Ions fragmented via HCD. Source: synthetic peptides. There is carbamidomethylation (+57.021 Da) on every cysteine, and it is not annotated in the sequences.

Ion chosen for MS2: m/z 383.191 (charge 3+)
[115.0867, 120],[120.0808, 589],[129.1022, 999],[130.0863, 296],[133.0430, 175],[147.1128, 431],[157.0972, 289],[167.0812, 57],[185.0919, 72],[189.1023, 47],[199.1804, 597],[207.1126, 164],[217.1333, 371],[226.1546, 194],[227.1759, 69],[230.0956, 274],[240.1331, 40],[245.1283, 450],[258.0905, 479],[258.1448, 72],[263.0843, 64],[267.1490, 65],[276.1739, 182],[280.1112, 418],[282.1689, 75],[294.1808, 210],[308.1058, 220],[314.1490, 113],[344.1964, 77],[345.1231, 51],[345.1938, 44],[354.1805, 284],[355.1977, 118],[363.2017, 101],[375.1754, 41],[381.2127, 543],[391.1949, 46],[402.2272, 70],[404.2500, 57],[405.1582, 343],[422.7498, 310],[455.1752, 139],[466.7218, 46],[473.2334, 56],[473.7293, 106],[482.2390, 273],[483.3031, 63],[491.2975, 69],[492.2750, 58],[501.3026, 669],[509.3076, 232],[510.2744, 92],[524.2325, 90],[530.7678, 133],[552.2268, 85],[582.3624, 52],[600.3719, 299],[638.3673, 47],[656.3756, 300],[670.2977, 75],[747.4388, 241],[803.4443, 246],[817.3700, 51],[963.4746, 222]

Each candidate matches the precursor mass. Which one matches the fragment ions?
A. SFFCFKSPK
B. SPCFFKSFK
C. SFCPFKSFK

Option B, SPCFFKSFK.

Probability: 0.99
Assigned peaks: imm F at 120.0808; y1-H2O+ at 129.1022; y1-NH3+ at 130.0863; imm C(cam) at 133.0430; y1+ at 147.1128; a2+ at 157.0972; b2-H2O+ at 167.0812; b2+ at 185.0919; y2+ at 294.1808; b3+ at 345.1231; y8+++ at 354.1805; y3-H2O+ at 363.2017; b6-H2O++ at 375.1754; y3+ at 381.2127; y6++ at 402.2272; internal-PCF at 405.1582; internal-CFF at 455.1752; y7-H2O++ at 473.2334; y7-NH3++ at 473.7293; y7++ at 482.2390; y4-H2O+ at 491.2975; y4+ at 509.3076; internal-FFKS at 510.2744; y8++ at 530.7678; internal-PCFF at 552.2268; y5-H2O+ at 638.3673; y5+ at 656.3756; y6+ at 803.4443; y7+ at 963.4746